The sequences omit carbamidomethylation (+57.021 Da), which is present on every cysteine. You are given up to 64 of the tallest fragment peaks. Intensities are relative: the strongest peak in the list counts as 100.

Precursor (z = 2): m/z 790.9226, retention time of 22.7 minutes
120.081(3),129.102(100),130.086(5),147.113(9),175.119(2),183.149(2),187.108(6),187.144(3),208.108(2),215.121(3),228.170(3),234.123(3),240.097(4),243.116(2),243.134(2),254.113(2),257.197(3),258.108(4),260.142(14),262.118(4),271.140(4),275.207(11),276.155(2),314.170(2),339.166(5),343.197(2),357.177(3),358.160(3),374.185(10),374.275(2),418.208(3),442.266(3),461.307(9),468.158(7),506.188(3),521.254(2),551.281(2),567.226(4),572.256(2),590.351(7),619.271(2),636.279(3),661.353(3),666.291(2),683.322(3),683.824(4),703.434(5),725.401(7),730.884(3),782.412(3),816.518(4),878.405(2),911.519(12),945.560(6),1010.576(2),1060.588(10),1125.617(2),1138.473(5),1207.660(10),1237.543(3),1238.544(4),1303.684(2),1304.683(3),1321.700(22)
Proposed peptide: MKNFDELLESVKK [99%]
Molecular formula: C70H117N17O22S | Precursor mass error: +1.7 ppm | Matched intensity: 73% | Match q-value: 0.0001 | Species: Coprothermobacter proteolyticus | Order not fixed by the main ion series: none
Assigned peaks:
129.102: y1-H2O
1321.700: y11
260.142: b2
275.207: y2
1060.588: y9
374.185: b3
1207.660: y10
461.307: y4
147.113: y1
725.401: y12^2
590.351: y5
945.560: y8
187.108: int(SV)
703.434: y6
130.086: y1-NH3
816.518: y7
262.118: int(NF)
234.123: int(NF-CO)
1304.683: y11-NH3
228.170: int(VK)
257.197: y2-H2O
506.188: int(NFDE)
120.081: imm. F
782.412: precursor-NH3^2
661.353: y11^2
636.279: b5
358.160: int(DEL)
521.254: b4
243.116: b2-NH3
878.405: b7
1303.684: y11-H2O
243.134: int(EL)
374.275: y3

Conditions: A cellulose-degrading, methane-producing microbial consortium (SEM1b) enriched from a biogas reactor was grown on spruce cellulose and sampled over its life cycle at eight time points in triplicate flasks. Metaproteomics, with metatranscriptomics and metabolomics, was used to estimate absolute protein and RNA levels and protein-to-RNA ratios per population over time. Sample details: organism: SEM1b microbial consortium (Ruminiclostridium thermocellum, Coprothermobacter proteolyticus, Methanothermobacter thermautotrophicus and others); material: cells from culture; medium: spruce cellulose medium; time: 13 h. The digestion used trypsin. The peptide ions were fragmented by HCD; the mass spectrometer was Q Exactive.